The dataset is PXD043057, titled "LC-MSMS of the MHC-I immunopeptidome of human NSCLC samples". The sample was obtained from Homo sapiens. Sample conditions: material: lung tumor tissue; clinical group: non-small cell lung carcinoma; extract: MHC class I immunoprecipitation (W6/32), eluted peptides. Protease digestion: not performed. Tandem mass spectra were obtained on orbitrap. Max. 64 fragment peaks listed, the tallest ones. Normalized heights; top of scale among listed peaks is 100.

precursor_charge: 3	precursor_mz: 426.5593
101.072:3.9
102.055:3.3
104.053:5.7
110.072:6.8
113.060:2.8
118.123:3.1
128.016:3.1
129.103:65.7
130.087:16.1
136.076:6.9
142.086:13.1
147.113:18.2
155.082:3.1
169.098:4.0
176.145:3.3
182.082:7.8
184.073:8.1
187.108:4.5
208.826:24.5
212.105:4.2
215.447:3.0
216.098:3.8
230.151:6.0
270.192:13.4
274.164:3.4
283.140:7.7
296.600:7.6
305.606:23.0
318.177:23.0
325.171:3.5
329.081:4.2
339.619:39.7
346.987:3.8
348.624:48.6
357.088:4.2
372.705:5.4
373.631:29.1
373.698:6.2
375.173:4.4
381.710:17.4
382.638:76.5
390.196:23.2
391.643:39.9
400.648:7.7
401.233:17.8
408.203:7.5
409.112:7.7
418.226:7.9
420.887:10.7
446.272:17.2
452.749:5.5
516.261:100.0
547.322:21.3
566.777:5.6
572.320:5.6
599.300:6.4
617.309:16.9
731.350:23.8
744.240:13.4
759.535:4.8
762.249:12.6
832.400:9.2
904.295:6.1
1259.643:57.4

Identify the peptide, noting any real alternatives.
{"RLMDTNTKGNK": "firm"}

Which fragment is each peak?
104.053 -> imm. M, 129.103 -> y1-H2O, 130.087 -> y1-NH3, 147.113 -> y1, 270.192 -> b2, 274.164 -> y5 2+, 318.177 -> y3, 372.705 -> y7-H2O 2+, 381.710 -> y7 2+, 401.233 -> b3, 420.887 -> precursor-NH3 3+, 446.272 -> y4, 516.261 -> b4, 547.322 -> y5, 599.300 -> b5-H2O, 617.309 -> b5, 731.350 -> b6, 832.400 -> b7

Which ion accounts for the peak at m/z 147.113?
Peak at m/z 147.113, assigned y1: the last residue (K), charge 1+.